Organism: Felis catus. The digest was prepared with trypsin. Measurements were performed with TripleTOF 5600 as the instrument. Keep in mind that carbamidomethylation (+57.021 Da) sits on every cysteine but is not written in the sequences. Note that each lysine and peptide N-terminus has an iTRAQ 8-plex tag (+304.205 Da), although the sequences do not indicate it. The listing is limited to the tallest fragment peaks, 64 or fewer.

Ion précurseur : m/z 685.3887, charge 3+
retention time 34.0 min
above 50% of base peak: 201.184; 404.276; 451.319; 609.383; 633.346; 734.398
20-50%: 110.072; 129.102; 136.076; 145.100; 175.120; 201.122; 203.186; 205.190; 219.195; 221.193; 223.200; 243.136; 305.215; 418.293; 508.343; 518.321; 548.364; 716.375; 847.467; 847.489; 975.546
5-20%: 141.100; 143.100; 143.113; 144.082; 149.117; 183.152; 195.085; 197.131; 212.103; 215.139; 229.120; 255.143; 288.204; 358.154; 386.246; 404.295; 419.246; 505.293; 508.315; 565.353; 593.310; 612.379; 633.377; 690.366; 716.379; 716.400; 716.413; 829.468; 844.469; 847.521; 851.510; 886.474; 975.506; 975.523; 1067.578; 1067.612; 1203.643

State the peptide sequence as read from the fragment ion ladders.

The neutral mass of the precursor (m/z 685.3887, 3+) is 2053.144 Da.

From the C-terminus, the y series, with water plus one proton (19.018) as its origin:
y1 451.319: +432.301 = K(+304.21)
y2 508.343: +57.024 = G
y3 609.383: +101.040 = T
y5 851.510: +242.127 = a gap that may be E + L/I (this step gives no order)
From the end of the y ladder to the whole peptide (MH+): 1202.64 = an unresolved gap

b series, N-terminal end first, starting from the mass of a proton (1.007):
b1 404.276: +403.269 = V with the terminal +304.21
b2 518.321: +114.045 = N
b3 633.346: +115.025 = D
b4 734.398: +101.052 = T
b5 847.489: +113.091 = L/I
b6 975.546: +128.057 = Q
b8 1203.643: +228.097 = a gap that may be D + L/I, or E + V, or M + P, or N + N (this step gives no order)

Sequence with mass gaps: VNDTLQ{228.097}{242.127}TGK. L = Leu or Ile.

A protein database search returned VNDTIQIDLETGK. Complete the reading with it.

228.097 = ID (calculated 228.111)
242.127 = LE (calculated 242.127)
The peptide's calculated mass is 2053.152 Da.

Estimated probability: 0.99
Annotation: 404.276 b1, 451.319 y1, 508.343 y2, 518.321 b2, 609.383 y3, 633.346 b3, 716.379 b4-H2O, 734.398 b4, 829.468 b5-H2O, 847.489 b5, 851.510 y5, 975.546 b6, 1203.643 b8